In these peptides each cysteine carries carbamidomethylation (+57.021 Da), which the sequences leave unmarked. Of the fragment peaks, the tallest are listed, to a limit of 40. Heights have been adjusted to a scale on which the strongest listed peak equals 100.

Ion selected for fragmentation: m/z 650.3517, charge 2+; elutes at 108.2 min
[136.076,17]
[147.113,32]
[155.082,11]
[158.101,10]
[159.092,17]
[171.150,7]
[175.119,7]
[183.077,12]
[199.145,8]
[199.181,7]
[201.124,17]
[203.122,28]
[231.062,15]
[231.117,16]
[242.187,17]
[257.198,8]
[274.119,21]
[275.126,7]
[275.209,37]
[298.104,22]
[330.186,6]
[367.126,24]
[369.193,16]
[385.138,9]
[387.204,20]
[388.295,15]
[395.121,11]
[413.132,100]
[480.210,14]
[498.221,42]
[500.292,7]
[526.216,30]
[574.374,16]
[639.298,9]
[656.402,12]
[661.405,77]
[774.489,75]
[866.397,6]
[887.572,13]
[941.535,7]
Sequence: (-17.03)-QADDIISWLKK
P(correct): 99%
Molecular formula: C60H94N14O18; Calculated monoisotopic mass: 1298.6871 Da; Precursor mass error: +1.4 ppm; Backbone bonds with an ion: 9 of 10; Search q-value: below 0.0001; Protein match: Protein disulfide-isomerase (PDI, Q9GPH2); Protein positions: 118-128; Species: Bombyx mori; Residues whose order the peaks leave open: Q1-A2
Peak annotations:
* 147.11 = y_1
* 155.08 = a_2
* 159.09 = Imm-W
* 183.08 = b_2
* 201.12 = IS internal
* 231.06 = DD internal
* 242.19 = LK internal
* 257.20 = y_2-H2O
* 274.12 = SW internal
* 275.21 = y_2
* 298.10 = b_3
* 369.19 = ISW-H2O internal
* 385.14 = a_4
* 387.20 = ISW internal
* 388.30 = y_3
* 395.12 = b_4-H2O
* 413.13 = b_4
* 498.22 = a_5
* 500.29 = IISW internal
* 526.22 = b_5
* 574.37 = y_4
* 639.30 = b_6
* 661.41 = y_5
* 774.49 = y_6
* 887.57 = y_7

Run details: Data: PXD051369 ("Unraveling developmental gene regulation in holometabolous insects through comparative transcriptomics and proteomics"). The sample material stems from Bombyx mori. Recorded for this sample: material: whole animal; time: pupa, day 3 post-pupation; stage: pupa. Digested with trypsin. Spectra were recorded on Orbitrap Exploris 480 using HCD fragmentation.